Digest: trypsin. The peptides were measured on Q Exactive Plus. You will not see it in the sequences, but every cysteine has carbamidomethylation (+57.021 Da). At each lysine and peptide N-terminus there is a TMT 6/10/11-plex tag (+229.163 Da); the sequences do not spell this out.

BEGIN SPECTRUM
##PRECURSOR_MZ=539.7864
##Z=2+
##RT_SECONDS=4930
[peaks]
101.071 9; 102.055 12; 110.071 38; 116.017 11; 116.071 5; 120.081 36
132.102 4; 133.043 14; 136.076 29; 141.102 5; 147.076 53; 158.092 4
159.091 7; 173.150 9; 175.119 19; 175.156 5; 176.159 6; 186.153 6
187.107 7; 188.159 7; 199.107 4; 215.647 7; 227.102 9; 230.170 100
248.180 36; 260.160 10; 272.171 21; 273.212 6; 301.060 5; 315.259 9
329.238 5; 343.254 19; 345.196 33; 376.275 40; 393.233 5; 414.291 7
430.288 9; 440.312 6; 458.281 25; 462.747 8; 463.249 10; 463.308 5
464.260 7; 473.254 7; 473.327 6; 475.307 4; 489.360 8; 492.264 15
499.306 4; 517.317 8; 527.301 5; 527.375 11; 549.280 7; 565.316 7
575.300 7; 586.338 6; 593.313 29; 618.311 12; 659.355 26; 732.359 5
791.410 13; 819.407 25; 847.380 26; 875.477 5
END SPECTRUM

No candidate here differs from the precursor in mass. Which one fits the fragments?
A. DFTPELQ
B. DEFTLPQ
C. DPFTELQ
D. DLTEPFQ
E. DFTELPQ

Option A: DFTPELQ. For the b and y ions, the match counts are 6 for A, 2 for B, 4 for C, 3 for D and 4 for E.

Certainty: fairly high
Peak assignments: immonium Q 101.071, immonium E 102.055, immonium F 120.081, y1+ 147.076, tag ion 230.170, y2+ 260.160, b1+ 345.196, b2+ 492.264, a3+ 565.316, b3-H2O+ 575.300, b3+ 593.313, a5+ 791.410, b5+ 819.407